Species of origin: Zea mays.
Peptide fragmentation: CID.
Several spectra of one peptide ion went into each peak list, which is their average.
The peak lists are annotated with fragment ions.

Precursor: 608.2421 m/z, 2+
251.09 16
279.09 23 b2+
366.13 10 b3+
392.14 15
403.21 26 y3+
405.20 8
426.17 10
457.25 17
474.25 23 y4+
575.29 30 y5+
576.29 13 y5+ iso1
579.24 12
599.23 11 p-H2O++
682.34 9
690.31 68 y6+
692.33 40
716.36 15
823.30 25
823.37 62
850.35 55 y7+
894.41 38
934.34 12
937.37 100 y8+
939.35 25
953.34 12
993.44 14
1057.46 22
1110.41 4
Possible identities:
#1 DYSC[Carbamidomethyl]DTAMPR: 99%
PTMs: carbamidomethylation on C4
Explained intensity: 50%
Order not fixed by the main ion series: D1-Y2, M8-R10